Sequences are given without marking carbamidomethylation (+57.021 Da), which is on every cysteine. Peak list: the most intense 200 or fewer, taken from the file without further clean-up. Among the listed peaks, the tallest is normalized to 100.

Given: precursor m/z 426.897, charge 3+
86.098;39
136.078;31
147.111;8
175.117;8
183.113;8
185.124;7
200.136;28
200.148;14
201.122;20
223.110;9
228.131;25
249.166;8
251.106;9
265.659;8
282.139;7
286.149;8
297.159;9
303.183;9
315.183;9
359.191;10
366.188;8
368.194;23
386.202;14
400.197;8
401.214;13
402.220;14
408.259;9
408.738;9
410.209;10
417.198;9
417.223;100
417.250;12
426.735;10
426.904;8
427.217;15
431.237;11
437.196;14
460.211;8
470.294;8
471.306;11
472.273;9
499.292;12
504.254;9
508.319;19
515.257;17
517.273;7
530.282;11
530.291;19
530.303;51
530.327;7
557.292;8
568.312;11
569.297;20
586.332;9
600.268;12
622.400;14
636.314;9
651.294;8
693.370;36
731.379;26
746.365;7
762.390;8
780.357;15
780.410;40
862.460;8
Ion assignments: 417.223: y3, 530.303: y4, 780.410: y6, 86.098: immonium L/I, 693.370: y5, 136.078: immonium Y, 200.136: a2, 731.379: b7-H2O, 228.131: b2, 368.194: b4-H2O, 569.297: b6-NH3, 386.202: b4, 499.292: b5, 568.312: b6-H2O, 359.191: internal-SAIS, 303.183: y2, 586.332: b6, 223.110: internal-SY-CO, 297.159: b3-H2O, 251.106: internal-SY, 762.390: y6-H2O, 400.197: y3-NH3, 175.117: y1, 862.460: b8, 265.659: y4^2, 286.149: y2-NH3, 517.273: y9-H2O^2
Best match: NISAISYINQR, probability 99%
Elemental formula: C55H91N17O18; Explained intensity: 58%; Backbone bonds with an ion: 8 of 10; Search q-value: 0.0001; Protein: RNA polymerase-associated protein RTF1 homolog (RTF1, Q92541); Protein positions: 556-566; Taxon: Homo sapiens

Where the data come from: Species sampled: Homo sapiens. Conditions of this sample: strain: 201B7 induced pluripotent stem cell line (passage 32); material: cell lysate tryptic digest. The protease here was trypsin. MS/MS acquired on TripleTOF 5600.